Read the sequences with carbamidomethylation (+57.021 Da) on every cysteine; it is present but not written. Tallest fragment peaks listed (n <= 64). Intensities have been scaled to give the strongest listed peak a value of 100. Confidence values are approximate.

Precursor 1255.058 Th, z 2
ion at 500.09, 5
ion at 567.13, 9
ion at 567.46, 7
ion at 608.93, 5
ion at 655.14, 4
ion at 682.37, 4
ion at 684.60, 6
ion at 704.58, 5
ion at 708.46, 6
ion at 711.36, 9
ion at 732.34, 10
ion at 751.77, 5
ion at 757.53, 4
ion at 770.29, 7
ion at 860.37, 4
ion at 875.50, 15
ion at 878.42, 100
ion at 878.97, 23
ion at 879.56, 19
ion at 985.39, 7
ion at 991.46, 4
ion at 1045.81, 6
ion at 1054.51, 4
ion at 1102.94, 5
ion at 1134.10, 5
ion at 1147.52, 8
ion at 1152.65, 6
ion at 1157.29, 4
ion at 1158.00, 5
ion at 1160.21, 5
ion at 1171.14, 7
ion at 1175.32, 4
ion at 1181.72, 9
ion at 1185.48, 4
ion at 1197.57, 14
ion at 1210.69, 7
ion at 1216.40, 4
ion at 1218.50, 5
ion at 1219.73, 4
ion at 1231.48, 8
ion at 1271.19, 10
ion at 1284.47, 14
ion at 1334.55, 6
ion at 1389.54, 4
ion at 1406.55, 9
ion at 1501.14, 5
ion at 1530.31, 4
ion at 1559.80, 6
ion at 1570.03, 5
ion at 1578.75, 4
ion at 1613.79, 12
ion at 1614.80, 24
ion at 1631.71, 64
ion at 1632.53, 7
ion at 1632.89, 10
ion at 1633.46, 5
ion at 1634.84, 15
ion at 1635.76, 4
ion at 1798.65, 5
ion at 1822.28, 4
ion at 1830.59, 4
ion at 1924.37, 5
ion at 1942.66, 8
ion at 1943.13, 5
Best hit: DTNNDEADGKDETLIPVDYQEK (fairly high)
Formula: C104H161N27O45
Backbone bonds with an ion: 7 of 21
Taxon: Prymnesium parvum
Neutral mass: 2508.101 Da
Stretches of unproven order: T2-D8, G9-D11, E12-L14, P16-V17, Y19-K22
Matched peaks: y(4) at 567.13 | y(5) at 682.37 | y(7) at 878.42 | y(8) at 991.46 | y(11) at 1334.55 | y(14) at 1634.84 | y(21)^2+ at 1197.57 | b(11) at 1175.32 | b(15) at 1631.71 | b(18) at 1942.66 | y(7)-18 at 860.37 | y(13)-18 at 1559.80 | b(15)-18 at 1613.79 | b(15)-17 at 1614.80 | a(7) at 732.34 | b(8) or y(15)^2+ at 875.50 | b(15) isotope at 1632.53 | y(14) isotope at 1635.76

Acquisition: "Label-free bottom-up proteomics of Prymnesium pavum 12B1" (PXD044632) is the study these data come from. Source organism: Prymnesium parvum. Conditions of this sample: strain: 12B1; material: lyophilized cell pellet; extract: tryptic peptides (urea/SDS lysate). Protein digestion was performed with trypsin. These are CID spectra acquired on Orbitrap Fusion. MS2 resolution: low (0.5 m/z tolerance).